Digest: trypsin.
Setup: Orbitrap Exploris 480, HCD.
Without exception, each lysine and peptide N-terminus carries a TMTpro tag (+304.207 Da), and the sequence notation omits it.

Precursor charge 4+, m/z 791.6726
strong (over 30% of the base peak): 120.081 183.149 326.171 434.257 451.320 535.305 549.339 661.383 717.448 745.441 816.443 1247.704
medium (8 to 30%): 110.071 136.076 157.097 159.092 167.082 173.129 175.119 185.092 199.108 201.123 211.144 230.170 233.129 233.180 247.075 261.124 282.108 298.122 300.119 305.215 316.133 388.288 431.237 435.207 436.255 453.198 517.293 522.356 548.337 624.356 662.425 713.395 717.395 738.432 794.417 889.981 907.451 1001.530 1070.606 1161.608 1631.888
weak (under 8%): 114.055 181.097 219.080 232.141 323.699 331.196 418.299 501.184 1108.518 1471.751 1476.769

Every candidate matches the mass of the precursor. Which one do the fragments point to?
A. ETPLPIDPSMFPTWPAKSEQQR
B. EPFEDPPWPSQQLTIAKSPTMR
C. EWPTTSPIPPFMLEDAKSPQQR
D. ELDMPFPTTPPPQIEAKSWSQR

The answer is A. A count of matched b and y ions gives 13 for A, 2 for B, 5 for C and 2 for D.

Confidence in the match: 0.99
Peak assignments:
745.441	b4
535.305	b2
326.171	internal PID
120.081	imm(F)
717.448	a4
1247.704	y8
816.443	y11++
434.257	b1
305.215	tag ion
624.356	y8++
159.092	imm(W)
517.293	b2-H2O
175.119	y1
282.108	internal DPS-H2O
1631.888	y11
298.122	internal PSM-H2O
1070.606	b7
316.133	internal PSM
717.395	y9++
300.119	internal DPS
431.237	y3
1161.608	y17++
889.981	y12++